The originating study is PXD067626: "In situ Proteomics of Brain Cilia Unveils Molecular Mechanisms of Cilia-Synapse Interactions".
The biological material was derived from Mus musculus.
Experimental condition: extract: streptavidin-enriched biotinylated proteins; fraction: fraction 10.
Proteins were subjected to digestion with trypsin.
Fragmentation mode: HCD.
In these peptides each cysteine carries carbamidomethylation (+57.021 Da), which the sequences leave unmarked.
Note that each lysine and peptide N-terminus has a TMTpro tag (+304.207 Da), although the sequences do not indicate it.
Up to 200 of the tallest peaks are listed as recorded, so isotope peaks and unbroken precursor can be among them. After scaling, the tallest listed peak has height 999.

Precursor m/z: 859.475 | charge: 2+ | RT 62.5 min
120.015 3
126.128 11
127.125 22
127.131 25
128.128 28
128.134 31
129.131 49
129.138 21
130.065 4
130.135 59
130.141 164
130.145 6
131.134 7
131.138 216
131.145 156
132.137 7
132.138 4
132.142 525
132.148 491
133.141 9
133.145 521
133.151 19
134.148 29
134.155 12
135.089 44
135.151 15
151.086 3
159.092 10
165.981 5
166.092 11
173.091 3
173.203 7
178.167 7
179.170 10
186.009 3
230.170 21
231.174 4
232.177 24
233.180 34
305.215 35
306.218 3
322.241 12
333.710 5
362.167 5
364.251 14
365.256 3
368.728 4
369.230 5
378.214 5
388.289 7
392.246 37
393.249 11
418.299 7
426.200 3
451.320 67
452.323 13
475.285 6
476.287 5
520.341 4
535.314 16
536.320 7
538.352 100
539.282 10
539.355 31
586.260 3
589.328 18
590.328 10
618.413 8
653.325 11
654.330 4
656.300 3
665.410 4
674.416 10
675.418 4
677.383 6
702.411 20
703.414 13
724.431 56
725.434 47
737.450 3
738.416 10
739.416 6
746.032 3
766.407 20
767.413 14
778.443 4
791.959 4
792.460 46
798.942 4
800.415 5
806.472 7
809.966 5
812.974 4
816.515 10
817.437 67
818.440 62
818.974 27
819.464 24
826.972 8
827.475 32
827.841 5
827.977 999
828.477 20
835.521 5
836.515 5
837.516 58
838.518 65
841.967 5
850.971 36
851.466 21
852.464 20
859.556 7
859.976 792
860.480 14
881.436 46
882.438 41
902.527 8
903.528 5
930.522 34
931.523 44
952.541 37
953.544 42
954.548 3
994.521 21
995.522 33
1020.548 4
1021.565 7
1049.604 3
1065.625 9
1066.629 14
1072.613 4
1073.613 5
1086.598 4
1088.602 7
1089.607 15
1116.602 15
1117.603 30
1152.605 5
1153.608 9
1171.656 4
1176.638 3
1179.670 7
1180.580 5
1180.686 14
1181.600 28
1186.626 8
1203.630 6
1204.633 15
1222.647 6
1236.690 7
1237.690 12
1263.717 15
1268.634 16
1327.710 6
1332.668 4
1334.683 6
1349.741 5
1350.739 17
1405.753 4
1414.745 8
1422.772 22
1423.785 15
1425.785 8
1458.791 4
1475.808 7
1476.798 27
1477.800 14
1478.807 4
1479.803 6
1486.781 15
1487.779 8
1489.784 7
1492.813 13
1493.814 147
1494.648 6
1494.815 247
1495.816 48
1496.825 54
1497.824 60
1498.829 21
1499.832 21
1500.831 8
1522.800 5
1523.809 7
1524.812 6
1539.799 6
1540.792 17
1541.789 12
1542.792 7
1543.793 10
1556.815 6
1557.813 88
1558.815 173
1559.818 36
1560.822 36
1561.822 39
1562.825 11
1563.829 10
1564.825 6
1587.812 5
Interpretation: SM(ox)NIDLWSK (0.99)
Chemical formula: C64[13C]14H126N14[15N]4O22S | Explained intensity: 46% | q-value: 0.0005 | From protein: Leucine-rich PPR motif-containing protein, mitochondrial (Lrpprc, Q6PB66) | Protein positions: 550-558
Peak labels:
tag reporter: 126.128
tag reporter: 127.125
tag reporter: 127.131
tag reporter: 128.128
tag reporter: 128.134
tag reporter: 129.131
tag reporter: 129.138
tag reporter: 130.135
tag reporter: 130.141
tag reporter: 130.145
tag reporter: 131.134
tag reporter: 131.138
tag reporter: 131.145
tag reporter: 132.137
tag reporter: 132.138
tag reporter: 132.142
tag reporter: 132.148
tag reporter: 133.141
tag reporter: 133.145
tag reporter: 133.151
tag reporter: 134.148
tag reporter: 134.155
tag reporter: 135.151
Imm-W: 159.092
tag ion: 305.215
tag ion isotope: 306.218
a1: 364.251
a1 isotope: 365.256
b1: 392.246
b1 isotope: 393.249
y1: 451.320
y1 isotope: 452.323
b2-CH4SO: 475.285
y2-H2O: 520.341
y2: 538.352
b2: 539.282
y2 isotope: 539.355
b3-CH4SO: 589.328
b3-CH4SO isotope: 590.328
b3: 653.325
b3 isotope: 654.330
b4-CH4SO: 702.411
b4-CH4SO isotope: 703.414
y3: 724.431
y3 isotope: 725.434
a4: 738.416
a4 isotope: 739.416
b4: 766.407
b4 isotope: 767.413
b5-CH4SO: 817.437
b5-CH4SO isotope: 818.440
precursor-CH4SO^2+: 827.475
y4: 837.516
b5: 881.436
b5 isotope: 882.438
b6-CH4SO: 930.522
y5: 952.541
y5 isotope: 953.544
y5 2nd isotope: 954.548
b6: 994.521
y6: 1065.625
b7-CH4SO: 1116.602
y7: 1179.670
b8-CH4SO: 1203.630